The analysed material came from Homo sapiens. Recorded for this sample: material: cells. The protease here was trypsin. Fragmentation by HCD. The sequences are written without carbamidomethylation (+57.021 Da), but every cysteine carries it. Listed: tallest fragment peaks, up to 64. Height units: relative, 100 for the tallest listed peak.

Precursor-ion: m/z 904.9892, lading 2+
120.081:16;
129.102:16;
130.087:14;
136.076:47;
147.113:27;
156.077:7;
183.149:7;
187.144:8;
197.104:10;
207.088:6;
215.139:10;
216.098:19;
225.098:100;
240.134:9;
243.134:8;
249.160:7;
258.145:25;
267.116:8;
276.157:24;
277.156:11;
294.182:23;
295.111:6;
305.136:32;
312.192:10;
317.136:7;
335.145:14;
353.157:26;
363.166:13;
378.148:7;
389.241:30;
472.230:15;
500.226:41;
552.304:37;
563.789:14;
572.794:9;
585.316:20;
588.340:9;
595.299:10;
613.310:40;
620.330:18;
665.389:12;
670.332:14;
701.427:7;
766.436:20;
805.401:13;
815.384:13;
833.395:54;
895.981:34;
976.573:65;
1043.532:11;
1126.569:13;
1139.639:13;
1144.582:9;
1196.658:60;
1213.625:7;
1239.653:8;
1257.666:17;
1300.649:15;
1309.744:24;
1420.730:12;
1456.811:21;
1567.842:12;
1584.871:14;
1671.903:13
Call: HSQFLGYPITLYLEK 50%; alternatively HSQFIGYPITLYLEK 50%
Measured neutral mass: 1807.964 Da
Peak identities (top candidate): F immonium (120.081); y1-H2O+ (129.102); y1-NH3+ (130.087); Y immonium (136.076); y1+ (147.113); internal-IT-CO (187.144); a2+ (197.104); b2-H2O+ (207.088); internal-IT (215.139); internal-SQ (216.098); b2+ (225.098); internal-LE (243.134); internal-LY-CO (249.160); y2-H2O+ (258.145); y2+ (276.157); internal-LY (277.156); internal-PIT-H2O (294.182); internal-PIT (312.192); b3-H2O+ (335.145); b3+ (353.157); internal-SQF (363.166); y3+ (389.241); a4+ (472.230); b4+ (500.226); y4+ (552.304); b10-H2O++ (563.789); b10++ (572.794); a5+ (585.316); internal-PITLY (588.340); b5-H2O+ (595.299); b5+ (613.310); b11-H2O++ (620.330); y5+ (665.389); b6+ (670.332); internal-PITLYL (701.427); y6+ (766.436); a7+ (805.401); b7-H2O+ (815.384); b7+ (833.395); prec-H2O++ (895.981); y8+ (976.573); b9+ (1043.532); b10-H2O+ (1126.569); y9+ (1139.639); b10+ (1144.582); y10+ (1196.658); b11-H2O+ (1239.653); b11+ (1257.666); y11+ (1309.744); b12+ (1420.730); y12+ (1456.811); y13-NH3+ (1567.842); y13+ (1584.871); y14+ (1671.903)